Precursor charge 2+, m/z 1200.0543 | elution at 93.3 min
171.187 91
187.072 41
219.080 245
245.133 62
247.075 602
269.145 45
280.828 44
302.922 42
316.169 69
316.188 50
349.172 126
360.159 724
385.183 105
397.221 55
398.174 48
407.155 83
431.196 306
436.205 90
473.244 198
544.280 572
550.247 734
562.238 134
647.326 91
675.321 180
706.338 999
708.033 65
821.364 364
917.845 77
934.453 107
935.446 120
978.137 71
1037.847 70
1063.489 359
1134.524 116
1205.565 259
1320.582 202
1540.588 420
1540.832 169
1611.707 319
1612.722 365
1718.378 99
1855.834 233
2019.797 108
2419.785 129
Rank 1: DMLIAMLYQDAAELDGVNSSDK (fairly high)
Monoisotopic mass: 2398.1032 Da
Error: -3.8 ppm
Intensity explained: 76%
Cleavages seen: 16 of 21
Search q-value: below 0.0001
Protein match: FTR1 family iron permease (FUT82_07540, A0A0B7H0Z9)
Position in protein: 125-146
Precursor neutral mass: 2398.094 Da
Annotated peaks: 349.17 (y3) | 436.21 (y4) | 550.25 (y5) | 706.34 (y7) | 821.36 (y8) | 934.45 (y9) | 1063.49 (y10) | 1134.52 (y11) | 1205.57 (y12) | 1320.58 (y13) | 1611.71 (y15) | 1855.83 (y17) | 247.08 (b2) | 360.16 (b3) | 473.24 (b4) | 544.28 (b5) | 675.32 (b6) | 219.08 (a2) | 647.33 (a6) | 187.07 (internal-DA) | 245.13 (internal-ML) | 316.17 (internal-IAM) | 407.16 (internal-YQD) | 1612.72 (y15 M+1)

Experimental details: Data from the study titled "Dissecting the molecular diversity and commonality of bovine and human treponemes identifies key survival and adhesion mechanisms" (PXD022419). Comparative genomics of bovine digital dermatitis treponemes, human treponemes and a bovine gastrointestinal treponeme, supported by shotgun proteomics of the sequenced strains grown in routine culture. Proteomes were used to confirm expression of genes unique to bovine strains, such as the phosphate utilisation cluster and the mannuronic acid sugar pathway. Sample conditions: organism: Treponema phagedenis; material: cell pellet. Proteolysis: trypsin. Tandem mass spectra were obtained on Q Exactive.